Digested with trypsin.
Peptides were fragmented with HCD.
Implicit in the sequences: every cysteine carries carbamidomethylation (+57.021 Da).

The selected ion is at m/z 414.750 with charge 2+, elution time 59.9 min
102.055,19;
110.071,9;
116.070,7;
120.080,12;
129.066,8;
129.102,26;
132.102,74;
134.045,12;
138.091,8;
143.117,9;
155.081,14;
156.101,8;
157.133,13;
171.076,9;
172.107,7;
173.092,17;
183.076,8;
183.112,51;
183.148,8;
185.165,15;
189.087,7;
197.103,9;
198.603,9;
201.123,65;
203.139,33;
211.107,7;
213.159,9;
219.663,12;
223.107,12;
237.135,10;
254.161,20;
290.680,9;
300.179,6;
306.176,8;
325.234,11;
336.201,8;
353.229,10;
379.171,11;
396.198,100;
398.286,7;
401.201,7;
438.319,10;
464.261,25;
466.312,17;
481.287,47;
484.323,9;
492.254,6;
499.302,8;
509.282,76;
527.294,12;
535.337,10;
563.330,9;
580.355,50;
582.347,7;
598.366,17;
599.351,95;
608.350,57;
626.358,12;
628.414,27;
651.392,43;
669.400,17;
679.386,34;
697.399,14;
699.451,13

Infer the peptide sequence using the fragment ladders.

From precursor m/z 414.750 and charge 2+, the neutral mass comes to 827.485 Da.

y ions: C-terminus first, starting mass water plus a proton (19.018):
y1 132.102: +113.084 = L/I
y2 203.139: +71.037 = A
y? 628.414: +425.275 = residues not identified by this step
y? 699.451: +71.037 = A
From the final y ion to the full peptide (MH+): 129.04 = E

b series (read from the N-terminus; start 1.007, a proton):
b? 527.294: +526.287 = residues not identified by this step
b? 626.358: +99.064 = V
b? 697.399: +71.041 = A
End of the b ladder to MH+ - H2O: 113.08 = L/I

Joining the ladders at b 527.294 and y 628.414: 326.21 = residues not identified by this step

These singly charged ions give only part of the sequence: EA(326.21 Da)VAL. Each L may be isoleucine.

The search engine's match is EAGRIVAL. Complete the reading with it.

Gap 326.21 -> GRI (326.207)
Its calculated mass is 827.487 Da, and the precursor gives 827.485.

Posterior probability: 0.99
Ions assigned:
132.102 y1
203.139 y2
628.414 y6
699.451 y7
527.294 b5
626.358 b6
697.399 b7
183.076 b2-H2O
396.198 b4-H2O
198.603 b4-H2O 2+
509.282 b5-H2O
608.350 b6-H2O
679.386 b7-H2O
102.055 a1
173.092 a2
499.302 a5
598.366 a6
669.400 a7